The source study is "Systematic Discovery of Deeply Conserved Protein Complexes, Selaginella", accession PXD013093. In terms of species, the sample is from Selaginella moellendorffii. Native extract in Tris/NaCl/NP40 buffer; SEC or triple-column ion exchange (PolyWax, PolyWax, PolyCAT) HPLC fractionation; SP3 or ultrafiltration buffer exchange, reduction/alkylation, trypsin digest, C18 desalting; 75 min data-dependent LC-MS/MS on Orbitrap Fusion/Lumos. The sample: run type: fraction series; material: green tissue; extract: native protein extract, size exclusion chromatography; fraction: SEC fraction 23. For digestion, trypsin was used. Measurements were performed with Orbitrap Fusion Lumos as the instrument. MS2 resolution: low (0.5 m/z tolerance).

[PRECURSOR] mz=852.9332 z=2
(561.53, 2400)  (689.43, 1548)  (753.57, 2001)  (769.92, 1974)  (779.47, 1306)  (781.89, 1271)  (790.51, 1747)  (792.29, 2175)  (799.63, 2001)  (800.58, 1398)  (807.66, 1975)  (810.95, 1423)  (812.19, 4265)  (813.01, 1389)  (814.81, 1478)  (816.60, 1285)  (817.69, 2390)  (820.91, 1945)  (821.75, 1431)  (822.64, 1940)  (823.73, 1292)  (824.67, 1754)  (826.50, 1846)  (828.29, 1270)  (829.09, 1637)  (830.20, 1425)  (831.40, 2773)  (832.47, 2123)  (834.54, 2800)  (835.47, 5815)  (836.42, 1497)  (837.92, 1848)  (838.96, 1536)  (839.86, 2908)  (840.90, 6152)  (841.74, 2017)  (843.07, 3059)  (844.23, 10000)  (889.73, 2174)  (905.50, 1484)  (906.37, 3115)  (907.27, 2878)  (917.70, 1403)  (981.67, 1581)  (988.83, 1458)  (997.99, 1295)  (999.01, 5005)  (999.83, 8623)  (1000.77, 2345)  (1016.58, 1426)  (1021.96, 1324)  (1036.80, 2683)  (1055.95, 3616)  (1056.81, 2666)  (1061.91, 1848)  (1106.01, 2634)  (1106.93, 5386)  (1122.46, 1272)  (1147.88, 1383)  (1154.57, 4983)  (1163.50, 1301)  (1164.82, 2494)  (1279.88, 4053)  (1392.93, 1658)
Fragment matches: 561.53 -> y5 | 689.43 -> y6 | 889.73 -> y8 | 1036.80 -> y9 | 1164.82 -> y10 | 1279.88 -> y11 | 1392.93 -> y12 | 753.57 -> y13++ | 816.60 -> b7 | 799.63 -> b7-NH3 | 844.23 -> parent-H2O++
Sequence: QALIDQM(ox)SLQSLADR
Est. probability: 99%
Modified residues: oxidation on M7 | Formula: C70H121N21O26S | Calculated mass: 1703.8512 Da | Explained intensity: 20% | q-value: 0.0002 | From protein: ARF-like GTPase (ARL8a-1, D8SX74) | Position in protein: 140-154 | Observed mass: 1703.852 Da